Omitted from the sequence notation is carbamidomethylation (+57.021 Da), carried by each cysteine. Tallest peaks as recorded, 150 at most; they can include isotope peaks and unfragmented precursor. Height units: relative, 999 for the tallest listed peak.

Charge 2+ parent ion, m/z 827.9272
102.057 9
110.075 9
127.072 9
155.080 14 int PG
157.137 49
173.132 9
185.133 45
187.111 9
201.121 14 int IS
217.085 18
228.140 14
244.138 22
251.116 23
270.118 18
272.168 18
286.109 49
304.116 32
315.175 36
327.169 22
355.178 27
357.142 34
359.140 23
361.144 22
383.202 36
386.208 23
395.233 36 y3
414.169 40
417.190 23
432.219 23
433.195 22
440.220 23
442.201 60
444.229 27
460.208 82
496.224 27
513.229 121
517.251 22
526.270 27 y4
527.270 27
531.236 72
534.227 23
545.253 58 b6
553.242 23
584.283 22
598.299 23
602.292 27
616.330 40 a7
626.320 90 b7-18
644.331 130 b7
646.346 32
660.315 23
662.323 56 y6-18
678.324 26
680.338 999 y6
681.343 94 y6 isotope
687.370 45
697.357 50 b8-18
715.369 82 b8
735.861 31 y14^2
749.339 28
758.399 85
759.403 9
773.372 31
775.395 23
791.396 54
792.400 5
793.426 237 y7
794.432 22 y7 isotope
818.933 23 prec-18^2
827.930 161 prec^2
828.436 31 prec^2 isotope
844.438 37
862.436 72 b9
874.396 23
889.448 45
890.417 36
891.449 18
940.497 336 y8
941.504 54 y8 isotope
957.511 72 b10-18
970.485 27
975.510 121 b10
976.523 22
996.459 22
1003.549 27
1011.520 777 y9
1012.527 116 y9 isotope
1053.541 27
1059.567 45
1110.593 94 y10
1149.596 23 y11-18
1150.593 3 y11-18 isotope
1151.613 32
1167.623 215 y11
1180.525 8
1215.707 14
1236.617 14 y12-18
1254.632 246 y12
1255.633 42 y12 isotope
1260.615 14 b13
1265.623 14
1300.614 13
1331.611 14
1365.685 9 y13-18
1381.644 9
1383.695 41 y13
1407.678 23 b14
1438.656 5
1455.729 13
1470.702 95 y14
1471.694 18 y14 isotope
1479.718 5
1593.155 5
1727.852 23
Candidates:
- AISESGVAFIPGMFTK [99%]
PTMs: none | Precursor mass error: -2.3 ppm | Matched intensity: 69% | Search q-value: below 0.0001 | Residues the ladder does not order: A1-I2, P11-G12, T15-K16

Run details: Enzyme: trypsin.